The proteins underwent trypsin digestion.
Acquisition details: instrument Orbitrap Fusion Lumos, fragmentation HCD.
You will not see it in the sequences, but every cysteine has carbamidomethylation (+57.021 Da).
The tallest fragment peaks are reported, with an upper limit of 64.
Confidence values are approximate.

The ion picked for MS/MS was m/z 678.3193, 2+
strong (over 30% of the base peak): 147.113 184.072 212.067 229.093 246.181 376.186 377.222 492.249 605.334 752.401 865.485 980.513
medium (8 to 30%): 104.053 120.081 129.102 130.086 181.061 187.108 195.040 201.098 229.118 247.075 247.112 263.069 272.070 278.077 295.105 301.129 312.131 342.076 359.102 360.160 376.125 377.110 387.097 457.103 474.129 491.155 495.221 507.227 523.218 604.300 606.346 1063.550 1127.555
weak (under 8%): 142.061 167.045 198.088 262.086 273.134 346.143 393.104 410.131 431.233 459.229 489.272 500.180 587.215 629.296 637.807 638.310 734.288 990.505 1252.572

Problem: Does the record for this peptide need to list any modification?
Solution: Reportable modification: yes; oxidation on M3.

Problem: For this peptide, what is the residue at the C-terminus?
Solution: K, that is, lysine.

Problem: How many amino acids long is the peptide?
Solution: Residue count: 11.

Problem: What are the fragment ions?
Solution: 147.113 [y1 +K], 246.181 [y2 +V], 377.222 [y3 +M], 492.249 [y4 +D], 605.334 [y5 +I], 752.401 [y6 +F], 865.485 [y7 +L], 980.513 [y8 +D], 1127.555 [y9 +M[Oxidation]], 229.093 [b2 +NN], 376.125 [b3 +M[Oxidation]], 491.155 [b4 +D], 129.102 [y1-H2O], 130.086 [y1-NH3], 1063.550 [y9-CH4SO], 212.067 [b2-NH3], 312.131 [b3-CH4SO], 359.102 [b3-NH3], 474.129 [b4-NH3], 587.215 [b5-NH3], 734.288 [b6-NH3], 201.098 [a2], 229.118 [int DL], 247.075 [int DM], 262.086 [int NM[Oxidation]], 263.069 [int M[Oxidation]D], 346.143 [int DMV], 360.160 [int IDM], 376.186 [int DLF], 377.110 [int NM[Oxidation]D], 459.229 [int IDMV], 489.272 [int DLFI], 507.227 [int FIDM], 104.053 [immonium M], 120.081 [immonium F]

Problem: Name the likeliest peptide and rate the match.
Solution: NNM[Oxidation]DLFIDMVK
Probability: 99%